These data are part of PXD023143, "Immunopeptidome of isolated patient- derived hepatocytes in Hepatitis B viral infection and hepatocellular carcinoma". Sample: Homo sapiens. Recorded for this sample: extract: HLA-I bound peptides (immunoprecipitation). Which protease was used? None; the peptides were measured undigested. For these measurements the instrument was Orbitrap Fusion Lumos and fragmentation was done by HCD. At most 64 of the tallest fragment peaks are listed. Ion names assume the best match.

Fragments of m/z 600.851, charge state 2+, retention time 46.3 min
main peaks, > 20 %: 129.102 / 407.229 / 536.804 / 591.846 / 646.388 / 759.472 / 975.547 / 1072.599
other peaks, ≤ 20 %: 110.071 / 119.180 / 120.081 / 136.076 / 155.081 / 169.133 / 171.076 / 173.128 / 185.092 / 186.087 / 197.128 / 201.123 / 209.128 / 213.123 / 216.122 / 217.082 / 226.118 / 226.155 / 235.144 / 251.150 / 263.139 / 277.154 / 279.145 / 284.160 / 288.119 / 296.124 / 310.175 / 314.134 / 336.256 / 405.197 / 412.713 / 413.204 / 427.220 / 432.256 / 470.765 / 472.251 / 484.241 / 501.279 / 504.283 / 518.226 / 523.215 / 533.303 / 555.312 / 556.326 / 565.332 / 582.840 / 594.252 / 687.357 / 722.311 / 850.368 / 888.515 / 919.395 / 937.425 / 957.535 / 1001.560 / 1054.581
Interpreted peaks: 432.256 [y4] | 533.303 [y5] | 646.388 [y6] | 759.472 [y7] | 888.515 [y8] | 975.547 [y9] | 1072.599 [y10] | 536.804 [y10 2+] | 226.155 [b2] | 555.312 [b5] | 556.326 [b10 2+] | 957.535 [y9-H2O] | 1054.581 [y10-H2O] | 209.128 [b2-NH3] | 591.846 [precursor-H2O 2+] | 185.092 [PS internal] | 217.082 [SE internal] | 296.124 [PSE-H2O internal] | 314.134 [PSE internal] | 427.220 [PSEL internal]
Putative IDs:
1. KPSELLTSVRA (99%)
Calculated mass: 1199.6874 Da; Cleavages seen: 8 of 10; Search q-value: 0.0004; Protein: Nck-associated protein 1 (NCKAP1, Q9Y2A7); Location: 735-745; Measured neutral mass: 1199.687 Da; Residues the ladder does not order: S8-R10